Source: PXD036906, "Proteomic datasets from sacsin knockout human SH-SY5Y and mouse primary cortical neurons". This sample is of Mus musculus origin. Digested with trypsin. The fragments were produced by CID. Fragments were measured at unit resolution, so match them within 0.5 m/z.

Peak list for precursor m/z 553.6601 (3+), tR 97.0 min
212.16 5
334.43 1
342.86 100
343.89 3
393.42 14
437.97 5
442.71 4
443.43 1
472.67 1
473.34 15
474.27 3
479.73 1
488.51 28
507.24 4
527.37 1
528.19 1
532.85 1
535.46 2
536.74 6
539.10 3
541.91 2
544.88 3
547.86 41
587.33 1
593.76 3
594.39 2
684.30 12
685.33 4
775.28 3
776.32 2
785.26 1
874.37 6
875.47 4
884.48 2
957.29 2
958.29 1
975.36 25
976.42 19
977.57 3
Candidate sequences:
1. [+229.1629]-WYPVVTPNPK[+229.1629] (confident, 99%)
Modifications: a TMT 6/10/11-plex tag on the N-terminus and a TMT 6/10/11-plex tag on K10
Monoisotopic mass: 1657.9598 Da
Protein: Disabled homolog 2-interacting protein (Dab2ip, Q3UHC7)
Taxon: Mus musculus
Observed mass: 1657.958 Da
Order taken from the database: W1-V4, P9-K10
Identified fragments: 342.86 [y4 2+]; 393.42 [y5 2+]; 442.71 [y6 2+]; 473.34 [y2]; 474.27 [y2 isotope]; 488.51 [b6 2+]; 536.74 [b7 2+]; 547.86 [precursor-H2O 3+]; 593.76 [b8 2+]; 684.30 [y4]; 685.33 [y4 isotope]; 775.28 [b4]; 776.32 [b4 isotope]; 874.37 [b5]; 975.36 [b6]; 976.42 [b6 isotope]